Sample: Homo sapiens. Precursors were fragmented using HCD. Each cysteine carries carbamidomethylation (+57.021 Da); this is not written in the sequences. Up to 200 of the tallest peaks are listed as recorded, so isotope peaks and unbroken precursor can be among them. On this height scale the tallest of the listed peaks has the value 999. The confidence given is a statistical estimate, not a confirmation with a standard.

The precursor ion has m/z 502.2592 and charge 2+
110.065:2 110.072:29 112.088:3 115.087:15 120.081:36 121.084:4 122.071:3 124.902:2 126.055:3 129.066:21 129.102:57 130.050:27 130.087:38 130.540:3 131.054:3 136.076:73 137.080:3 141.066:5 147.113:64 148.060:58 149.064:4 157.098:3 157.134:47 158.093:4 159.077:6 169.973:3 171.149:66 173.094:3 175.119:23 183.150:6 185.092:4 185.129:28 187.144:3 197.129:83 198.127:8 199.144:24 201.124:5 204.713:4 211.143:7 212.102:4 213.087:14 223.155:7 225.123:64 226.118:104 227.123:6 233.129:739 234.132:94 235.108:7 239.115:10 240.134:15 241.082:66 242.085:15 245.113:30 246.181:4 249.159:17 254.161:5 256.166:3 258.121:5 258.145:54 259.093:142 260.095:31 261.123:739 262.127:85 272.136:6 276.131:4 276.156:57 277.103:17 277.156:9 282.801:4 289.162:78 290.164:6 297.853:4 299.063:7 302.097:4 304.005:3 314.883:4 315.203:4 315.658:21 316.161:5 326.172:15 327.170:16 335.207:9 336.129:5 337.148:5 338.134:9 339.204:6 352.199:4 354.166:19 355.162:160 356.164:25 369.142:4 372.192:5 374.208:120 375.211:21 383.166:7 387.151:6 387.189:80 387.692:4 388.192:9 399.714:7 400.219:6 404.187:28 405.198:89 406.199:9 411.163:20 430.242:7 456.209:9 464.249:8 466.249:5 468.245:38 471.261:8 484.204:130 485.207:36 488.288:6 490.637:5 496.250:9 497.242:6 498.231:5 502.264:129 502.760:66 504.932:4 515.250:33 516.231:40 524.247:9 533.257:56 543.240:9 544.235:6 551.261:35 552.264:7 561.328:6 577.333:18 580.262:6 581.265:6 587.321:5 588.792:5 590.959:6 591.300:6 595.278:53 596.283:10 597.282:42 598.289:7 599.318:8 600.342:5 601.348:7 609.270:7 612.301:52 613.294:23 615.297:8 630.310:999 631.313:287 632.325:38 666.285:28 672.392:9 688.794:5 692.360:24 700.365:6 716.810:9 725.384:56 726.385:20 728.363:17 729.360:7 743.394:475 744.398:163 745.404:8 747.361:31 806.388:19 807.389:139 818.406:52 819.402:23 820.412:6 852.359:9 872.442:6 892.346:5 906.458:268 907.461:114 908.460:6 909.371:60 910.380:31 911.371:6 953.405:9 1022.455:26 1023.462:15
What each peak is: 147.113 y1, 276.156 y2, 405.198 y3, 533.257 y4, 630.310 y5, 315.658 y5(2+), 743.394 y6, 906.458 y7, 261.123 b2, 374.208 b3, 471.261 b4, 599.318 b5, 728.363 b6, 129.102 y1-H2O, 130.087 y1-NH3, 258.145 y2-H2O, 387.189 y3-H2O, 515.250 y4-H2O, 516.231 y4-NH3, 612.301 y5-H2O, 725.384 y6-H2O, 233.129 a2, 700.365 a6, 183.150 int(LP-CO), 211.143 int(LP), 226.118 int(PQ), 241.082 int(EE-H2O), 249.159 int(YL-CO), 259.093 int(EE), 277.156 int(YL), 337.148 int(PQE-H2O), 339.204 int(LPQ), 355.162 int(PQE), 369.142 int(QEE-H2O), 387.151 int(QEE), 468.245 int(LPQE), 484.204 int(PQEE), 502.264 int(YLPQ), 136.076 Imm-Y, 137.080 Imm-Y 13C, 227.123 int(PQ) 13C, 234.132 a2 13C, 242.085 int(EE-H2O) 13C, 260.095 int(EE) 13C, 262.127 b2 13C, 316.161 y5(2+) 13C, 356.164 int(PQE) 13C, 375.211 b3 13C, 388.192 y3-H2O 13C, 406.199 y3 13C, 485.207 int(PQEE) 13C, 631.313 y5 13C, 726.385 y6-H2O 13C, 729.360 b6 13C, 744.398 y6 13C, 745.404 y6 13C2, 907.461 y7 13C, 908.460 y7 13C2
Peptide candidates: {"PYLPQEEK": "99%"}
Cleavages seen: 7 of 7
Protein match: General transcription factor 3C polypeptide 2 (GTF3C2, Q8WUA4)
Location: 347-354
Species: Homo sapiens